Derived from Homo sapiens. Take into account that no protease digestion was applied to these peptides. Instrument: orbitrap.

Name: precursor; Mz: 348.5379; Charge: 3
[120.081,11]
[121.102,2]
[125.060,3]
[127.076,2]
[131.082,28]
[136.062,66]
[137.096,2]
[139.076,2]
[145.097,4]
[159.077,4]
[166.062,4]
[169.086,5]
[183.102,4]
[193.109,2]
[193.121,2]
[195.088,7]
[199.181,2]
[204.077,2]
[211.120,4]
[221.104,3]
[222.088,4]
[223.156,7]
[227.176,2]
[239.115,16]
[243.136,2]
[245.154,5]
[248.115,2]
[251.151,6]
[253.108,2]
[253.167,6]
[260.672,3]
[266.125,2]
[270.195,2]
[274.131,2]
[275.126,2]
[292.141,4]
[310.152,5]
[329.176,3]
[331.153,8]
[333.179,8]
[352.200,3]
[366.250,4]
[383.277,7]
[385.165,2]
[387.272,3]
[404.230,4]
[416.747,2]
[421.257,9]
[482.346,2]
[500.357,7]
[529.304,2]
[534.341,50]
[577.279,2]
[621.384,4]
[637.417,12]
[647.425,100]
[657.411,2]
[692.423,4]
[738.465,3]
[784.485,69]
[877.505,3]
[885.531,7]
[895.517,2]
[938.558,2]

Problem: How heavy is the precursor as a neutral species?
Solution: The value is 1042.592 Da, the product of (m/z − 1.00728) and 3.

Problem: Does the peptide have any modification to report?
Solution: No reportable modification.

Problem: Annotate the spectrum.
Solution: y3 = 421.26 | y4 = 534.34 | y5 = 647.43 | y6 = 784.49 | y7 = 885.53 | b2 = 159.08 | y3-NH3 = 404.23 | y8-H2O = 938.56 | a2 = 131.08 | LL-CO internal = 199.18 | TH-CO internal = 211.12 | TH-H2O internal = 221.10 | HL-CO internal = 223.16 | LL internal = 227.18 | TH internal = 239.12 | HL internal = 251.15 | LR internal = 270.20 | ATH-H2O internal = 292.14 | ATH internal = 310.15 | THL internal = 352.20 | LLR internal = 383.28 | LLRV internal = 482.35 | imm(F) = 120.08

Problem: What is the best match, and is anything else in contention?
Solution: SATHLLRVF, near certain, 99%

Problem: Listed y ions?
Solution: y3, y4, y5, y6 and y7.

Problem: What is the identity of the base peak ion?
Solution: The peak at m/z 647.425 is assigned to y5, which represents the last 5 residues (LLRVF), charge 1+.

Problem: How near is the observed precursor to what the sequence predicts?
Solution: Using the theoretical m/z of 348.5381, one obtains an error of -0.5 ppm.